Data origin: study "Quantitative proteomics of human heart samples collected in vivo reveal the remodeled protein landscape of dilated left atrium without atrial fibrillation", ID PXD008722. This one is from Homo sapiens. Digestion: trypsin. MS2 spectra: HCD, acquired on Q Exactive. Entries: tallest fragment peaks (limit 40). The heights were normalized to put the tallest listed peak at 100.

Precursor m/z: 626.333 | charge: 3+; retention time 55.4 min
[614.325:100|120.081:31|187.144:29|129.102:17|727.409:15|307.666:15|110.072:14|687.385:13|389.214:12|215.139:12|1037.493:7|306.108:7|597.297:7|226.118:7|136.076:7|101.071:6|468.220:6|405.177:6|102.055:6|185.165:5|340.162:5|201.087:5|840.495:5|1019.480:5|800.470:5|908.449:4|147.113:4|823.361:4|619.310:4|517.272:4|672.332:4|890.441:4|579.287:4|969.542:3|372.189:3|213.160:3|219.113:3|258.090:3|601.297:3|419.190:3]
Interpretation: TIDW[+3.9949]VAFAEIIPQNQK
Probability correct: 0.85
Modifications: oxidation to kynurenine on W4
Calculated monoisotopic mass: 1875.9731 Da
Bond coverage: 9 of 15
Source protein: ATP synthase peripheral stalk subunit d, mitochondrial (ATP5PD, O75947)
Precursor neutral mass: 1875.977 Da
Annotated peaks:
101.071 → imm. Q
102.055 → imm. E
120.081 → imm. F
129.102 → y1-H2O
147.113 → y1
187.144 → a2
201.087 → int AE
215.139 → b2
219.113 → int AF
226.118 → int PQ
306.108 → int DW[+3.9949]
307.666 → y5 2+
340.162 → int PQN
372.189 → y3-NH3
389.214 → y3
405.177 → int DW[+3.9949]V
419.190 → int IDW[+3.9949]
468.220 → int PQNQ
517.272 → y4
597.297 → y5-NH3
601.297 → b5-H2O
614.325 → y5
619.310 → b5
672.332 → b6-H2O
727.409 → y6
840.495 → y7
890.441 → b8-H2O
908.449 → b8
969.542 → y8
1019.480 → b9-H2O
1037.493 → b9